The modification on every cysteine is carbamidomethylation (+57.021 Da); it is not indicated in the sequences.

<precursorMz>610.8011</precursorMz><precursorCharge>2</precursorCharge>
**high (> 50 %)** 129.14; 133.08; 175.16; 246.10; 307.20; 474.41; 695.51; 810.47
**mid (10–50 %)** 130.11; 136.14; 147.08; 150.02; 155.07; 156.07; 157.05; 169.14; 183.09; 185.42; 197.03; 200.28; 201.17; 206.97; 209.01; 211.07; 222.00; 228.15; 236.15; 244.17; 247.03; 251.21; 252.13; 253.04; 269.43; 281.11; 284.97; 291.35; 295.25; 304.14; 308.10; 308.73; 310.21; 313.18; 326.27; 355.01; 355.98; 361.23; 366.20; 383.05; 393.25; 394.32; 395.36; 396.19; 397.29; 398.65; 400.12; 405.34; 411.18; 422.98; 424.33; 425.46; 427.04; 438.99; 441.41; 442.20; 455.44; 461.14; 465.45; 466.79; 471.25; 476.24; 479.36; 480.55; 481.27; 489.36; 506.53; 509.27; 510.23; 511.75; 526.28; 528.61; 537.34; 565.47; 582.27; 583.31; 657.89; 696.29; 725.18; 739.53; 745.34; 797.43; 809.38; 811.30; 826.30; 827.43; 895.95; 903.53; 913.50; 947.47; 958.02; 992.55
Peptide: CLHDIAQAHR
Match probability: 0.99
PTMs: only the fixed ones; Mass error: -0.3 ppm; Matched intensity: 24%; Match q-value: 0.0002; Precursor neutral mass: 1219.588 Da; Residues whose order the peaks leave open: C1-L2, A6-H9
Fragment ions: 175.16 = y1 | 582.27 = y5 | 695.51 = y6 | 810.47 = y7 | 947.47 = y8 | 474.41 = y8²⁺ | 411.18 = b3 | 526.28 = b4 | 393.25 = b3-H2O | 133.08 = a1 | 246.10 = a2 | 583.31 = y5 isotope | 811.30 = y7 isotope

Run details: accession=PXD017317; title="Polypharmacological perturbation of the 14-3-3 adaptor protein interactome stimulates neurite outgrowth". Material from Rattus norvegicus was analysed. Sample conditions: material: cortical neuron lysate; time: 7 days in vitro; extract: GST-14-3-3 epsilon pull-down. The peptides result from digestion with trypsin. MS used: Orbitrap Fusion. Fragment masses are of low resolution, good to about 0.5 m/z.